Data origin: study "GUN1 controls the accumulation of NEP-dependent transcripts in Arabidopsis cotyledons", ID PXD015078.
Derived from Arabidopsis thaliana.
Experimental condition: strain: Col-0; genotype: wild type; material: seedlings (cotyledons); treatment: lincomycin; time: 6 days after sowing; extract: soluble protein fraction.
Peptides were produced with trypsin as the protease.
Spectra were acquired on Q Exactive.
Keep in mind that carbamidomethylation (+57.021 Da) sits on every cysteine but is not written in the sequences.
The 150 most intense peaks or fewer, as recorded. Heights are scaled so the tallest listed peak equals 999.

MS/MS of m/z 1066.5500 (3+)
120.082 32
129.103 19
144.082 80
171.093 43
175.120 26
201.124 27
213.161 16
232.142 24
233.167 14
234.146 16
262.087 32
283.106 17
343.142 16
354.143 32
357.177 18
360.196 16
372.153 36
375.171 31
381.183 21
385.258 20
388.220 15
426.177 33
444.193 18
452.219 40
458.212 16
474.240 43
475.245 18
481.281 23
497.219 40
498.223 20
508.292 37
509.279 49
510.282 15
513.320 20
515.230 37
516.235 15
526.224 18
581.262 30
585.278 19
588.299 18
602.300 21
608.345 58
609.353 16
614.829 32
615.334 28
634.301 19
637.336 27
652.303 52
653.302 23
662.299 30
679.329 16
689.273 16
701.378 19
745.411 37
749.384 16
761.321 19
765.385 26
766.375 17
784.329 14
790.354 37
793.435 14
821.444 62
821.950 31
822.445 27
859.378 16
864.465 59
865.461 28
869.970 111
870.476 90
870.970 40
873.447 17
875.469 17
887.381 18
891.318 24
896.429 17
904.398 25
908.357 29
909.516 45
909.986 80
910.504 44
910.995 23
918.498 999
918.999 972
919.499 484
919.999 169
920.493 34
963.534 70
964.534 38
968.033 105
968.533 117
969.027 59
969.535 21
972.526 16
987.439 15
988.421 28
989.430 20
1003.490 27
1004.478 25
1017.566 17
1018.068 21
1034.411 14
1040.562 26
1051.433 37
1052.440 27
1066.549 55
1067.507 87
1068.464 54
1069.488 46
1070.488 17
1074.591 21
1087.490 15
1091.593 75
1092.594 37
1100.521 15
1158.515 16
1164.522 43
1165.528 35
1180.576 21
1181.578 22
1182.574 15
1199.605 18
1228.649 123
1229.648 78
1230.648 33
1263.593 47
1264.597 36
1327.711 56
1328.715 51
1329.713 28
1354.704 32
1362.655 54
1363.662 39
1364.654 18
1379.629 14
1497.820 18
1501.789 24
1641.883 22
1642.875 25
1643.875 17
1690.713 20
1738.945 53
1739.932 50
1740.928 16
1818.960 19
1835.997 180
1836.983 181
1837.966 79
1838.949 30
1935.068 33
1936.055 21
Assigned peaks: y1 +R (175.120) | y2 +G (232.142) | y4 +YL (508.292) | y5 +E (637.336) | y7 +NL (864.465) | y8 +V (963.534) | y9 +Q (1091.593) | y10 +H (1228.649) | y10++ (614.829) | y11 +V (1327.711) | y13 +GI (1497.820) | y15 +GS (1641.883) | y15++ (821.444) | y16 +P (1738.945) | y16++ (869.970) | y17 +P (1835.997) | y17++ (918.498) | y18 +V (1935.068) | y18++ (968.033) | y19++ +V (1017.566) | b9 (1051.433) | b10 +L (1164.522) | b11 +V (1263.593) | b12 +V (1362.655) | y17-NH3 (1818.960) | y17-NH3++ (909.986) | b9-NH3 (1034.411) | precursor+++ (1066.549) | int. LV (213.161) | int. NLE (357.177) | int. PPGSGI (509.279) | imm. F (120.082) | int. PPGSGI 13C (510.282) | y10++ 13C (615.334) | y15++ 13C (821.950) | y15++ 13C2 (822.445) | y7 13C (865.461) | y16++ 13C (870.476) | y16++ 13C2 (870.970) | y17++ 13C (918.999) | y17++ 13C2 (919.499) | y17++ 13C3 (919.999) | y8 13C (964.534) | y18++ 13C (968.533) | y18++ 13C2 (969.027) | y18++ 13C3 (969.535) | y19++ 13C (1018.068) | b9 13C (1052.440) | y9 13C (1092.594) | b10 13C (1165.528) | y10 13C (1229.648) | y10 13C2 (1230.648) | b11 13C (1264.597) | y11 13C (1328.715) | y11 13C2 (1329.713) | b12 13C (1363.662) | b12 13C2 (1364.654) | y15 13C (1642.875) | y15 13C2 (1643.875) | y18 13C (1936.055)
Top candidate: [Formyl]-WGSTAFQNMLVVPPGSGIVHQVNLEYLGR 0.60; or WGS[Formyl]TAFQNMLVVPPGSGIVHQVNLEYLGR 0.15; or WGST[Formyl]AFQNMLVVPPGSGIVHQVNLEYLGR 0.05
Neutral mass: 3196.628 Da